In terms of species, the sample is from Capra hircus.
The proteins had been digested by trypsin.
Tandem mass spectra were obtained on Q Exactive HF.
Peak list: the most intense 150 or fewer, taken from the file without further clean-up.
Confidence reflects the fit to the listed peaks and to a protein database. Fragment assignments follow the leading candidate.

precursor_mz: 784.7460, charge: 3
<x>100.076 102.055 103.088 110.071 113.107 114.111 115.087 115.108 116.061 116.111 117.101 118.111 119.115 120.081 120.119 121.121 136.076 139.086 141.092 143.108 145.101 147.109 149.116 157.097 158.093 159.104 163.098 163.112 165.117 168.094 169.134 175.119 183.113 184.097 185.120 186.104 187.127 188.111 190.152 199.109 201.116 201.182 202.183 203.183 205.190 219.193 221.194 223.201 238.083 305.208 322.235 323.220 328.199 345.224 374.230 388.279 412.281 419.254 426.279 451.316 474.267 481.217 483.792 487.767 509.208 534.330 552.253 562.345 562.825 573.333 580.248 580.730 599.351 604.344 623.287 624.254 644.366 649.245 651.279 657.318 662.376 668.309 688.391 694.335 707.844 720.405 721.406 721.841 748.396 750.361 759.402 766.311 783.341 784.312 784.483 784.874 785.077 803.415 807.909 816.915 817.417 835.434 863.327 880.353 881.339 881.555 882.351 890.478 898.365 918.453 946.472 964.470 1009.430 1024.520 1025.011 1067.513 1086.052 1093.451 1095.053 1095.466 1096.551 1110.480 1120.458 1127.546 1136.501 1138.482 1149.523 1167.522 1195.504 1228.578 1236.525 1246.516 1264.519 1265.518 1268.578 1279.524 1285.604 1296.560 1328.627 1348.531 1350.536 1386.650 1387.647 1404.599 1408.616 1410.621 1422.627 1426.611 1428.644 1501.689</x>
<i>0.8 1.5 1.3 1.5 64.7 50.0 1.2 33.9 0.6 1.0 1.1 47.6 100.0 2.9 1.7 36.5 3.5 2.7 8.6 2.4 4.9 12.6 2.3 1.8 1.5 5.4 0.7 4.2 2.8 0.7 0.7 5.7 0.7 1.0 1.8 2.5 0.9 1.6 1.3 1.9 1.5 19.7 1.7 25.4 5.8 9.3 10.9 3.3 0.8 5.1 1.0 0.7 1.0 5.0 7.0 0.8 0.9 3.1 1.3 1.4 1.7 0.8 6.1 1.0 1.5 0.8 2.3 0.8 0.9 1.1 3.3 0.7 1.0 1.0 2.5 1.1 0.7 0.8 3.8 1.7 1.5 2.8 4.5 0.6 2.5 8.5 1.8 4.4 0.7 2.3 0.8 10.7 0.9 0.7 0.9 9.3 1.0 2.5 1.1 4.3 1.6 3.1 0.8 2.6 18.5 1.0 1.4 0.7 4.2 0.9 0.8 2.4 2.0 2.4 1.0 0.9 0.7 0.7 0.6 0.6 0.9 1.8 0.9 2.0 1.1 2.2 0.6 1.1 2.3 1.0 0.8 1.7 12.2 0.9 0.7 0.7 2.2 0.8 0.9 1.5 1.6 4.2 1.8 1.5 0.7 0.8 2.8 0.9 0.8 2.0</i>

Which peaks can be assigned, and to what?
y1 +R at 175.119, y3 +GL at 345.224, y4 +E at 474.267, y5 +V at 573.333, y6 +F at 720.405, y7 +D at 835.434, y8 +E at 964.470, y9 +Y at 1127.546, y10 +T at 1228.578, y11 +G at 1285.604, y12 +T at 1386.650, y13 +D at 1501.689, b1 +[+304.2054]-N at 419.254, b2^2+ +K[+304.2054] at 426.279, b3^2+ +D at 483.792, b5^2+ +TG at 562.825, b8^2+ +TYE at 759.402, b9^2+ +D at 816.915, y1-17 at 158.093, y3-17 at 328.199, y8-18 at 946.472, y11-17 at 1268.578, b6-18^2+ at 604.344, b9-18^2+ at 807.909, b13-17^2+ at 1024.520, Imm-E at 102.055, Imm-Y at 136.076, tag reporter at 113.107, tag reporter at 114.111, tag reporter at 115.108, tag reporter at 116.111, tag reporter at 117.101, tag reporter at 118.111, tag reporter at 119.115, tag reporter at 120.119, tag reporter at 121.121, y6 M+1 at 721.406, b9^2+ M+1 at 817.417, y12 M+1 at 1387.647

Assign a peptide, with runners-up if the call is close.
* [+304.2054]-NK[+304.2054]DTGTYEDFVEGLR (prob. 99%)

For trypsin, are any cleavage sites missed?
The sequence shows 1: after K2.